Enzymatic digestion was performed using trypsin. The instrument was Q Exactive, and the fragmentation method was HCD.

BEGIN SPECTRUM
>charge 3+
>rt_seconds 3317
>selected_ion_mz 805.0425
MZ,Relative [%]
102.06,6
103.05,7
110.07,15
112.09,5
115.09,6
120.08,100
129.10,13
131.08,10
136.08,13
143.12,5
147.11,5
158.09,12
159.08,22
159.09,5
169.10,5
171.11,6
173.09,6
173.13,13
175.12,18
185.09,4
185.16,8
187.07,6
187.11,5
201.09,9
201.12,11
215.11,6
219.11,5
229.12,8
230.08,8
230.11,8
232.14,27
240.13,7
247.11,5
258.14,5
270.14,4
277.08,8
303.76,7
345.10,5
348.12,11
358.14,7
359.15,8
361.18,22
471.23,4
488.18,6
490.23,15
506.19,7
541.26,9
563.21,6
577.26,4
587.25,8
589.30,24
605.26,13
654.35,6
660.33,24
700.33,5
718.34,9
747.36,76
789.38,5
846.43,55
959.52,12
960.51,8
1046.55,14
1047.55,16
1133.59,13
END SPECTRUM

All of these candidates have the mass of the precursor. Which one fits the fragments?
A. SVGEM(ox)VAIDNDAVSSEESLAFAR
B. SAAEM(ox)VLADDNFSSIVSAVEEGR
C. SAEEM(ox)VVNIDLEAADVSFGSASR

B. Matched b and y ions per candidate: 2 for A, 18 for B and 2 for C.

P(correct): 0.99
Annotated peaks: 120.08 (F immonium); 747.36 (y7); 846.43 (y8); 232.14 (y2); 660.33 (y6); 589.30 (y5); 159.08 (b2); 361.18 (y3); 175.12 (y1); 1047.55 (y10 isotope); 490.23 (y4); 1046.55 (y10); 1133.59 (y11); 605.26 (b6); 173.13 (int. SI-CO); 959.52 (y9); 158.09 (y1-NH3); 348.12 (int. AEM(ox)); 201.12 (int. SI); 131.08 (a2); 541.26 (b6-CH4SO); 718.34 (b7); 201.09 (int. AE); 359.15 (b4); 229.12 (int. VE); 587.25 (b6-H2O); 230.08 (int. DN); 277.08 (int. EM(ox)); 230.11 (b3); 506.19 (b5); 240.13 (int. VSA-H2O); 488.18 (b5-H2O); 102.06 (E immonium); 215.11 (y2-NH3); 187.07 (int. AD); 171.11 (int. AV); 654.35 (b7-CH4SO); 173.09 (int. AE-CO); 789.38 (b8); 219.11 (int. M(ox)V-CO); 187.11 (int. VS); 345.10 (int. DDN); 258.14 (int. VSA); 247.11 (int. M(ox)V); 143.12 (int. AV-CO); 112.09 (R-NH3 immonium); 700.33 (b7-H2O); 169.10 (int. VS-H2O); 577.26 (a6)